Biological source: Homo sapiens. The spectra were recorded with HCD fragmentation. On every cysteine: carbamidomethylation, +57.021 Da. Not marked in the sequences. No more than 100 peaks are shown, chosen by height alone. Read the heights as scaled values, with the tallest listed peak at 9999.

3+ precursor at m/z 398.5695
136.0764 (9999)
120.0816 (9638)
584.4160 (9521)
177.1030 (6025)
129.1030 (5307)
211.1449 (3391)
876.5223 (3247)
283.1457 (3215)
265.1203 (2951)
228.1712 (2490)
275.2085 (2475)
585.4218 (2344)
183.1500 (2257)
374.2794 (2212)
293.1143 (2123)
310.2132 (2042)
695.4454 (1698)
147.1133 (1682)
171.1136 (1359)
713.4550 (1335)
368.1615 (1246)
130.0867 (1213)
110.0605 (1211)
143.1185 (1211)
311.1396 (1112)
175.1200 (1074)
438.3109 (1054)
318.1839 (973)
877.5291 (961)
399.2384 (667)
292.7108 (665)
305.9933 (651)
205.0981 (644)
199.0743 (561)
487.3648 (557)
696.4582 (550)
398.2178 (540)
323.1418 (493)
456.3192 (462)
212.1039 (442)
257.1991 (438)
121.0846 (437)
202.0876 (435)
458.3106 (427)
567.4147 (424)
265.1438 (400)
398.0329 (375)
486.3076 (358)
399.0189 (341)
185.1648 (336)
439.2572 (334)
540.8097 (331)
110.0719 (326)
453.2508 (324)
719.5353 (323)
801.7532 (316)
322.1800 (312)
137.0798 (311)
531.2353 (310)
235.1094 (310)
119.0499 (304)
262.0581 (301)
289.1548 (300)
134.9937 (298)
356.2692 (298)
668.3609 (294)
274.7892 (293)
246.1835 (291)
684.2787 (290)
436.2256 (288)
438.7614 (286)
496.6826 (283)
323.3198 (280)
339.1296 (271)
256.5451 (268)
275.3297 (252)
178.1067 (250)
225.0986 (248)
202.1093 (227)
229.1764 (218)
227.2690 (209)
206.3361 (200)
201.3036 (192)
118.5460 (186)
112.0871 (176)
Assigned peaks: 147.1133 = y1 +K, 275.2085 = y2 +K, 374.2794 = y3 +V, 487.3648 = y4 +I, 584.4160 = y5 +P, 292.7108 = y5^2, 713.4550 = y6 +E, 876.5223 = y7 +Y, 438.7614 = y7^2, 540.8097 = y9^2 +GF, 171.1136 = b2 +IG, 318.1839 = b3 +F, 129.1030 = y1-H2O, 130.0867 = y1-NH3, 257.1991 = y2-H2O, 356.2692 = y3-H2O, 695.4454 = y6-H2O, 143.1185 = a2, 177.1030 = internal GF-CO, 183.1500 = internal PI-CO, 205.0981 = internal GF, 211.1449 = internal PI, 228.1712 = internal VK, 265.1203 = internal YE-CO, 283.1457 = internal FY-CO, 293.1143 = internal YE, 310.2132 = internal PIV, 311.1396 = internal FY, 368.1615 = internal GFY, 438.3109 = internal PIVK, 439.2572 = internal EPIV, 120.0816 = imm. F, 136.0764 = imm. Y, 121.0846 = imm. F 13C, 137.0798 = imm. Y 13C, 178.1067 = internal GF-CO 13C, 229.1764 = internal VK 13C, 585.4218 = y5 13C, 877.5291 = y7 13C
Suggested sequence: IGFYEPIVKK
Estimated confidence: secure
Next best: n/a
Calculated monoisotopic mass: 1192.6856 Da | Matched intensity: 83% | Bond coverage: 9 of 9 | Observed mass: 1192.687 Da | Residues the ladder does not order: none